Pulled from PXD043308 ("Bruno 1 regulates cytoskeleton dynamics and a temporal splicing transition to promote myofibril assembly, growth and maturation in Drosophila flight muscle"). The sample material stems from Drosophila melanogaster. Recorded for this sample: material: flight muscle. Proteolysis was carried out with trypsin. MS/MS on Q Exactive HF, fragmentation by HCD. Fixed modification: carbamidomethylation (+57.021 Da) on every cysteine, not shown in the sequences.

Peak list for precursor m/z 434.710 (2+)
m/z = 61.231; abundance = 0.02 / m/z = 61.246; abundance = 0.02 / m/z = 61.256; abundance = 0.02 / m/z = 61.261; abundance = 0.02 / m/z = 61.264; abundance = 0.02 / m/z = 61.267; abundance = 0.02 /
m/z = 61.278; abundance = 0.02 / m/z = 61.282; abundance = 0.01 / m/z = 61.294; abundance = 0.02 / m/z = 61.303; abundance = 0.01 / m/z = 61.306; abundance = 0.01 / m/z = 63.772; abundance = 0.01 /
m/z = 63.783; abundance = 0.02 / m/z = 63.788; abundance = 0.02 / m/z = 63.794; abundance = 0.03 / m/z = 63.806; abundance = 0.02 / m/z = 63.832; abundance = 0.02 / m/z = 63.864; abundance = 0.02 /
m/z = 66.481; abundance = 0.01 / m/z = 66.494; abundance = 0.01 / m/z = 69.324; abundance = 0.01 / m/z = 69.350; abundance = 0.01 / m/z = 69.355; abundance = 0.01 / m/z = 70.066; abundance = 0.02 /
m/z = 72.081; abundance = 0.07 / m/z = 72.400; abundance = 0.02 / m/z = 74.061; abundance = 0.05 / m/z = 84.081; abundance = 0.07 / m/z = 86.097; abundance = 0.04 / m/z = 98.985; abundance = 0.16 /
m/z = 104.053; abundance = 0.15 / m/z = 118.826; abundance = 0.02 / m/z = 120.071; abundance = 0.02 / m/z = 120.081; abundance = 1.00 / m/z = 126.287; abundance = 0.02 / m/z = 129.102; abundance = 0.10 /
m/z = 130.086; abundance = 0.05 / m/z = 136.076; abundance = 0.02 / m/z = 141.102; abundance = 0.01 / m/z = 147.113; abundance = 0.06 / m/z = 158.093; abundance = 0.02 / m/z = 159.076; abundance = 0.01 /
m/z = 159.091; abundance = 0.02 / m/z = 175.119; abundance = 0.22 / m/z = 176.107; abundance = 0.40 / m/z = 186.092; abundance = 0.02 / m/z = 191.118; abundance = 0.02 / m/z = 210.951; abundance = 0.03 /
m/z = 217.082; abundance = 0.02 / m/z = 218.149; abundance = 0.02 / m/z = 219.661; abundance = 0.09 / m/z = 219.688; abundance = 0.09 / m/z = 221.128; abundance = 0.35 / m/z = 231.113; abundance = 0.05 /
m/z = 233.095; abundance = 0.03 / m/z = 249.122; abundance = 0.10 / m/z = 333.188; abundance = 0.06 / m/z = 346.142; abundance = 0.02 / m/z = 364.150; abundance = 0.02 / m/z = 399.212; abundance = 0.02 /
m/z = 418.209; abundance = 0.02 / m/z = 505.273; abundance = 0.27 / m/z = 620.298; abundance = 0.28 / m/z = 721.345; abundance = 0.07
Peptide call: FTDATSAR, 99%
Mods: none | Formula: C36H57N11O14 | Monoisotopic mass: 867.4086 Da | Bond coverage: 5 of 7 | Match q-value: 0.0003 | Residues the ladder does not order: A4-T5, S6-A7
Assigned peaks: 74.061 -> imm(T), 120.081 -> imm(F), 158.093 -> y1-NH3, 159.076 -> internal SA, 175.119 -> y1, 217.082 -> internal TD, 221.128 -> a2, 231.113 -> b2-H2O, 249.122 -> b2, 333.188 -> y3, 346.142 -> b3-H2O, 364.150 -> b3, 505.273 -> y5, 620.298 -> y6, 721.345 -> y7